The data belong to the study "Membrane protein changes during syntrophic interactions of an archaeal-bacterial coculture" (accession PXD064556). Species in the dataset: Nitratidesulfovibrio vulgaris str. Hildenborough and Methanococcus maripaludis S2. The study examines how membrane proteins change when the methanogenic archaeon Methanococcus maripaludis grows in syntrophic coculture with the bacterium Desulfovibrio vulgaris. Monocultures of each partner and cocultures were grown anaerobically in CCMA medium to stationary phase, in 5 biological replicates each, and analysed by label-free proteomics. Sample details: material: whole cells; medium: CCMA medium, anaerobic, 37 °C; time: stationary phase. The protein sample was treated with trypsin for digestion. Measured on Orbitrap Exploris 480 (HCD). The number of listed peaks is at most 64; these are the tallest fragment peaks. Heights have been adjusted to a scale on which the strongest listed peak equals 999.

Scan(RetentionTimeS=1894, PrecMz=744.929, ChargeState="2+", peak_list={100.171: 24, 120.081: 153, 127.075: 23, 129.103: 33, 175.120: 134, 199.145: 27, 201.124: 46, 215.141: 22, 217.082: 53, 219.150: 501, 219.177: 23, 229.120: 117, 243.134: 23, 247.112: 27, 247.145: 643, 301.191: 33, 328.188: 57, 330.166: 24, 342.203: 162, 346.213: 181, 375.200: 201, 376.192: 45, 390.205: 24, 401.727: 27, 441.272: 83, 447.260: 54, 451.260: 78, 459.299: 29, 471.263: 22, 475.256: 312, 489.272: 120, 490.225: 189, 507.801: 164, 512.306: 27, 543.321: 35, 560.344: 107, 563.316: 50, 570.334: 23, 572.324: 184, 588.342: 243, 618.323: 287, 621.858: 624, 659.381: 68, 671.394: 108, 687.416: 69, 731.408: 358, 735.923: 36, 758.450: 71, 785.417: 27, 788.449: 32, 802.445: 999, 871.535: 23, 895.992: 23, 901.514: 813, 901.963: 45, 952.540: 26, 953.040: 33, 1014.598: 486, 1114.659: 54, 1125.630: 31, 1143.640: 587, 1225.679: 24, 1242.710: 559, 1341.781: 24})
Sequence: FVVELVALKDAER - high, 99%
Theoretical neutral mass: 1487.8348 Da
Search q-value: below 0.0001
Species: Nitratidesulfovibrio vulgaris
Precursor neutral mass: 1487.843 Da
Explained peaks: 175.120: y1 | 375.200: y3 | 490.225: y4 | 618.323: y5 | 731.408: y6 | 802.445: y7 | 401.727: y7++ | 901.514: y8 | 451.260: y8++ | 1014.598: y9 | 507.801: y9++ | 1143.640: y10 | 572.324: y10++ | 1242.710: y11 | 621.858: y11++ | 1341.781: y12 | 671.394: y12++ | 247.145: b2 | 346.213: b3 | 475.256: b4 | 588.342: b5 | 687.416: b6 | 758.450: b7 | 871.535: b8 | 1114.659: b10 | 785.417: y7-NH3 | 1125.630: y10-H2O | 563.316: y10-H2O++ | 1225.679: y11-NH3 | 570.334: b5-H2O | 219.150: a2 | 447.260: a4 | 560.344: a5 | 735.923: precursor-H2O++ | 199.145: internal-VV | 201.124: internal-VE-CO | 215.141: internal-EL-CO | 229.120: internal-VE | 243.134: internal-EL | 328.188: internal-VVE | 342.203: internal-VEL | 441.272: internal-VVEL | 120.081: imm(F)